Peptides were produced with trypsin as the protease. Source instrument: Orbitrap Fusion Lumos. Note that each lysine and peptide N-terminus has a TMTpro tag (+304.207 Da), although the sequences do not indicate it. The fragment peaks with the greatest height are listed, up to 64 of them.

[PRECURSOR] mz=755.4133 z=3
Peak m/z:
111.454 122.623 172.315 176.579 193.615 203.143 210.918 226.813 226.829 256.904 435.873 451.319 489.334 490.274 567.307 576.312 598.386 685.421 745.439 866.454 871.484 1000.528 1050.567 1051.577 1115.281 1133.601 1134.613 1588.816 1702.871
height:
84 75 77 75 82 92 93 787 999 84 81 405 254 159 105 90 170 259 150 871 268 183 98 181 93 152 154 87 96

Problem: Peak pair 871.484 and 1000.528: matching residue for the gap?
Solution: Between the peaks lies a gap of 129.044, matching glutamate (E), for which the residue mass is 129.043.

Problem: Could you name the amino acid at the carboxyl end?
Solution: K, that is, lysine.

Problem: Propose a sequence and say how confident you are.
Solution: AIFDDLATLEGESFK, confident, 99%

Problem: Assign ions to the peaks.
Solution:
y1	451.32
y2	598.39
y3	685.42
y5	871.48
y6	1000.53
b2	489.33
b5	866.45
b7	1050.57
b8-H2O	1133.60
b8-H2O M+1	1134.61

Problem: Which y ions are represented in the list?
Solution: y1, y2, y3, y5 and y6.

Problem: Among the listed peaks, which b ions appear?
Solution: b2, b5 and b7.

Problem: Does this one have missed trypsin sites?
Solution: None were missed.